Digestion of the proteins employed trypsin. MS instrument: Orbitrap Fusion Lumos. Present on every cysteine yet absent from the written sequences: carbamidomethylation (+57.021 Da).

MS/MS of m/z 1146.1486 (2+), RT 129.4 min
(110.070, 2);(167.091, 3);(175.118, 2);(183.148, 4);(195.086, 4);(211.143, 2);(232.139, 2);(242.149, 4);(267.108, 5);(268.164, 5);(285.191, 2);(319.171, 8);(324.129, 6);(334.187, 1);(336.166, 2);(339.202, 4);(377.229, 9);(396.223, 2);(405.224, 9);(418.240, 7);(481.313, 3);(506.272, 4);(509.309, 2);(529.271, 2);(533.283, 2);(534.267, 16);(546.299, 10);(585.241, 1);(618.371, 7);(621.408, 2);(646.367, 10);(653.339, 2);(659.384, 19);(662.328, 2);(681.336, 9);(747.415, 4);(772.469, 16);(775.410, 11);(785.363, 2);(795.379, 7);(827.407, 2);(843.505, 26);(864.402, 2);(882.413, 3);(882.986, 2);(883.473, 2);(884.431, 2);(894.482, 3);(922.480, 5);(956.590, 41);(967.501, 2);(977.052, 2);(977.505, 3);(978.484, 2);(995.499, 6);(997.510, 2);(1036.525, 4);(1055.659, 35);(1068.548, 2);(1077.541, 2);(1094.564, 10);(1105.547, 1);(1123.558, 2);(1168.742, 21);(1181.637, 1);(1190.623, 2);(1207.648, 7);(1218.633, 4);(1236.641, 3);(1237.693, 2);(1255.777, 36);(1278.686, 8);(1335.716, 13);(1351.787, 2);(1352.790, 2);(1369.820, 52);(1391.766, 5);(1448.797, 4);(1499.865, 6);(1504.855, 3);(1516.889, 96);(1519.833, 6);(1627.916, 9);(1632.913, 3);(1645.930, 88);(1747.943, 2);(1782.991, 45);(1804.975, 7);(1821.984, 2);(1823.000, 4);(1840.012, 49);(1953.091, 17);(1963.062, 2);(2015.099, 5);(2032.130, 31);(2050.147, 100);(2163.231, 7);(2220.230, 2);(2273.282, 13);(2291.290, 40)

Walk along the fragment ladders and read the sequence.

The precursor at m/z 1146.1486, charge 2+, has a neutral mass of 2290.283 Da.

y ions, from the C-terminus, starting at water plus a proton (19.018):
y1 175.118: +156.100 = R
y2 232.139: +57.021 = G
y3 319.171: +87.032 = S
y4 418.240: +99.069 = V
y5 546.299: +128.059 = Q
y6 659.384: +113.085 = L/I
y7 772.469: +113.085 = L/I
y8 843.505: +71.036 = A
y9 956.590: +113.085 = L/I
y10 1055.659: +99.069 = V
y11 1168.742: +113.083 = L/I
y12 1255.777: +87.035 = S
y13 1369.820: +114.043 = N
y14 1516.889: +147.069 = F
y15 1645.930: +129.041 = E
y16 1782.991: +137.061 = H
y17 1840.012: +57.021 = G
y18 1953.091: +113.079 = L/I
y19 2050.147: +97.056 = P
y20 2163.231: +113.084 = L/I
What is left from the last y ion to MH+: 128.06 = a gap, perhaps Q, or A + G

b ladder as read from the N-terminus, with a proton (1.007) as the base:
b(n) 242.149: +241.142 = a gap, perhaps L/I + Q
b(n) 339.202: +97.053 = P
b(n) 509.309: +170.107 = a gap, perhaps A + V, or G + L/I
b(n) 646.367: +137.058 = H
b(n) 775.410: +129.043 = E
b(n) 922.480: +147.070 = F
b(n) 1036.525: +114.045 = N
b(n) 1123.558: +87.033 = S
b(n) 1236.641: +113.083 = L/I
b(n) 1335.716: +99.075 = V
b(n) 1448.797: +113.081 = L/I
b(n) 1519.833: +71.036 = A
b(n) 1632.913: +113.080 = L/I

Partial sequence: (128.06 Da)LPLGHEFNSLVLALLQVSGR. L is written for L/I.

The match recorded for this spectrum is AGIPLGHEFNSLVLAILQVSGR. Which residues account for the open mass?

- AG: calculated 128.059, observed 128.06
The whole peptide comes to 2290.280 Da, against 2290.283 measured.

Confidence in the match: very strong, 99%
Fragment ions: [(110.070, "Imm-H"), (167.091, "int GH-CO"), (175.118, "y1+"), (183.148, "int IP-CO"), (195.086, "int GH"), (211.143, "int IP"), (232.139, "y2+"), (242.149, "b3+"), (267.108, "int HE"), (268.164, "int GIP"), (319.171, "y3+"), (324.129, "int GHE"), (339.202, "b4+"), (405.224, "int PLGH"), (418.240, "y4+"), (481.313, "a6+"), (509.309, "b6+"), (529.271, "y5-NH3+"), (534.267, "int PLGHE"), (546.299, "y5+"), (618.371, "a7+"), (646.367, "b7+"), (659.384, "y6+"), (681.336, "int PLGHEF"), (747.415, "a8+"), (772.469, "y7+"), (775.410, "b8+"), (843.505, "y8+"), (882.986, "y16-H2O++"), (894.482, "a9+"), (922.480, "b9+"), (956.590, "y9+"), (977.052, "y18++"), (1036.525, "b10+"), (1055.659, "y10+"), (1105.547, "b11-H2O+"), (1123.558, "b11+"), (1168.742, "y11+"), (1218.633, "b12-H2O+"), (1236.641, "b12+"), (1255.777, "y12+"), (1335.716, "b13+"), (1352.790, "y13-NH3+"), (1369.820, "y13+"), (1448.797, "b14+"), (1499.865, "y14-NH3+"), (1516.889, "y14+"), (1519.833, "b15+"), (1627.916, "y15-H2O+"), (1632.913, "b16+"), (1645.930, "y15+"), (1782.991, "y16+"), (1821.984, "y17-H2O+"), (1823.000, "y17-NH3+"), (1840.012, "y17+"), (1953.091, "y18+"), (2032.130, "y19-H2O+"), (2050.147, "y19+"), (2163.231, "y20+"), (2291.290, "prec+")]